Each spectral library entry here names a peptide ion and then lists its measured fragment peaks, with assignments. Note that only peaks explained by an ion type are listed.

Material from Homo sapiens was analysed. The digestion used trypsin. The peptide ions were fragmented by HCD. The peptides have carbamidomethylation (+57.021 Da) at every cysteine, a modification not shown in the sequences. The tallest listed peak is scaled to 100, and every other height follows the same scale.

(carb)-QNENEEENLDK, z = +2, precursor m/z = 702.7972
mz=101.071, i=47, ion=Q immonium
mz=102.055, i=33, ion=E immonium
mz=129.102, i=51, ion=y1-H2O+
mz=130.086, i=24, ion=y1-NH3+
mz=144.077, i=74, ion=a1+
mz=147.113, i=44, ion=y1+
mz=172.072, i=100, ion=b1+
mz=216.098, i=25, ion=NE-CO internal
mz=226.082, i=32, ion=NE-H2O internal
mz=228.134, i=7, ion=NL internal
mz=244.093, i=46, ion=NE internal
mz=244.129, i=13, ion=y2-H2O+
mz=259.092, i=7, ion=EE internal
mz=262.140, i=78, ion=y2+
mz=269.088, i=39, ion=b2-NH3+
mz=286.114, i=22, ion=b2+
mz=355.124, i=20, ion=ENE-H2O internal
mz=373.135, i=17, ion=ENE internal
mz=375.223, i=35, ion=y3+
mz=398.129, i=18, ion=b3-NH3+
mz=472.239, i=8, ion=y4-NH3+
mz=489.268, i=50, ion=y4+
mz=502.176, i=8, ion=ENEE internal
mz=600.295, i=14, ion=y5-H2O+
mz=618.310, i=35, ion=y5+
mz=747.352, i=46, ion=y6+
mz=858.381, i=18, ion=y7-H2O+
mz=876.393, i=21, ion=y7+
mz=973.410, i=21, ion=y8-NH3+
mz=990.442, i=42, ion=y8+
mz=1119.479, i=15, ion=y9+
mz=1216.496, i=15, ion=y10-NH3+
mz=1233.524, i=43, ion=y10+
Certainty: high, 99%